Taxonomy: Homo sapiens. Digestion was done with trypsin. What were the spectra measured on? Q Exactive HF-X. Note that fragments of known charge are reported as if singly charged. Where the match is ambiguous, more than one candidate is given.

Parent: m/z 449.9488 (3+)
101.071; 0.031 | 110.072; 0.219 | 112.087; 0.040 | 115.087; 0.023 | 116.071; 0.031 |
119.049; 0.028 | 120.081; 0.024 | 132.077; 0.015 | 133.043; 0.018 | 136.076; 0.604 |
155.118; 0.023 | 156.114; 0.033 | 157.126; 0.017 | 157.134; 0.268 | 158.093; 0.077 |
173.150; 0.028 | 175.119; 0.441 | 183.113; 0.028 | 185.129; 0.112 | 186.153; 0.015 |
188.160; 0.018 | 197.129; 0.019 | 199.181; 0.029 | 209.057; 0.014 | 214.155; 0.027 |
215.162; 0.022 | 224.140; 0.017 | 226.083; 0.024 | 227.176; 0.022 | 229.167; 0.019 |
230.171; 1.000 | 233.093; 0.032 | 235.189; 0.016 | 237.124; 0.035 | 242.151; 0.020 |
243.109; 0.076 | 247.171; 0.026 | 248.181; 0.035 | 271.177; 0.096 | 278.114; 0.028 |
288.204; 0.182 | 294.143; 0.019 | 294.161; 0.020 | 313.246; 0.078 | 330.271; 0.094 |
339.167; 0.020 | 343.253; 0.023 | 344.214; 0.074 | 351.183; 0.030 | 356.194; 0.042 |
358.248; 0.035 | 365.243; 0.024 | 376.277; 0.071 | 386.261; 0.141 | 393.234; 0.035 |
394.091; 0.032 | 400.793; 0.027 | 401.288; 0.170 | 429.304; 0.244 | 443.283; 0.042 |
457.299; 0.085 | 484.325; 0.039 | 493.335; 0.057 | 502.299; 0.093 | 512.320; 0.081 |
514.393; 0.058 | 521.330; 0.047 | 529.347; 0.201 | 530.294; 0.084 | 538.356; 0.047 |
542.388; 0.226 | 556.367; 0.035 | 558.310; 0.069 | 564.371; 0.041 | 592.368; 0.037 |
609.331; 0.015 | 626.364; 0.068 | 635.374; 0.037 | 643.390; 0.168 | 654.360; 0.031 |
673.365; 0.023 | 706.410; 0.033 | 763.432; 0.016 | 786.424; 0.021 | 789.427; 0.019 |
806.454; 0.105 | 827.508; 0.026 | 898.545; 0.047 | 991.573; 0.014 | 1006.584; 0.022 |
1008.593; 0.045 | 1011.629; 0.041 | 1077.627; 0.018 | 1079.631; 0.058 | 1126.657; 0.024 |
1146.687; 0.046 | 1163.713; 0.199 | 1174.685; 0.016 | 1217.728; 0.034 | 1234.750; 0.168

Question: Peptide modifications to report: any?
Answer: Yes, the following: a TMT 6/10/11-plex tag on K3.

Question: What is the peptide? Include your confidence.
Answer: {"LAK[TMT6plex]YNQLLR": "99%"}

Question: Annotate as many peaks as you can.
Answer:
175.119	y1+
288.204	y2+
401.288	y3+
529.347	y4+
643.390	y5+
806.454	y6+
1163.713	y7+
1234.750	y8+
185.129	b2+
542.388	b3+
158.093	y1-NH3+
271.177	y2-NH3+
512.320	y4-NH3+
626.364	y5-NH3+
789.427	y6-NH3+
1146.687	y7-NH3+
1217.728	y8-NH3+
157.134	a2+
514.393	a3+
199.181	internal LL-CO
214.155	internal QL-CO
227.176	internal LL
242.151	internal QL
243.109	internal NQ
278.114	internal YN
356.194	internal NQL
429.304	internal AK[TMT6plex]
493.335	internal K[TMT6plex]Y-CO
521.330	internal K[TMT6plex]Y
592.368	internal AK[TMT6plex]Y
635.374	internal K[TMT6plex]YN
706.410	internal AK[TMT6plex]YN
763.432	internal K[TMT6plex]YNQ
101.071	immonium Q
112.087	immonium R-NH3
136.076	immonium Y
230.171	whole tag

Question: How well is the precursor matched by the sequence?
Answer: m/z calculated: 449.9485. Resulting error: +0.6 ppm.

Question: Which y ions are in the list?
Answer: y1, y2, y3, y4, y5, y6, y7 and y8.